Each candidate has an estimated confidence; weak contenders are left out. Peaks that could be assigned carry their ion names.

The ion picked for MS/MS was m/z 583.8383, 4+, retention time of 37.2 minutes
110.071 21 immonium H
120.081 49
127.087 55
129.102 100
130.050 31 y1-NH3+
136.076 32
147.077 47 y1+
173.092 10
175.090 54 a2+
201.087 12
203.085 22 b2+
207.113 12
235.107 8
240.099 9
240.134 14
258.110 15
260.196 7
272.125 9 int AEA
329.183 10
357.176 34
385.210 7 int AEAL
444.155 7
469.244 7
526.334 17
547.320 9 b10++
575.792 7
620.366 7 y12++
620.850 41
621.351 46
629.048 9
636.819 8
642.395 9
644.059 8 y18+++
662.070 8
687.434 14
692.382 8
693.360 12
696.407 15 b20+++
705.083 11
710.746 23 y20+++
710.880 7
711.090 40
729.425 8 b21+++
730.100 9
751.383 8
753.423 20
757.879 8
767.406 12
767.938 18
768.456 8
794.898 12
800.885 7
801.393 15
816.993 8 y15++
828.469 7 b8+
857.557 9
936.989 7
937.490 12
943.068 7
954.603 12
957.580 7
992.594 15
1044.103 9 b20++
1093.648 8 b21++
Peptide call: AMAEALIKHKPSVKGRAQLGVQ (90%)
Mods: none
Molecular formula: C102H178N32O28S
Theoretical neutral mass: 2331.3209 Da
Mass error: +1.4 ppm
Share of listed intensity explained: 27%
Bond coverage: 7 of 21
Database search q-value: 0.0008
Source protein: T-complex protein 1 subunit zeta (CCT6A, P40227)
Species: Homo sapiens
Precursor neutral mass: 2331.324 Da

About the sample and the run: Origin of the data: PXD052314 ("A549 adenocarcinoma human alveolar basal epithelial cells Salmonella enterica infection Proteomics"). Species listed for the study: Escherichia coli and Homo sapiens. Experimental condition: strain: A549; material: cells. Sample preparation did not include digestion with a protease. Spectra from Orbitrap Exploris 480, fragmentation method HCD.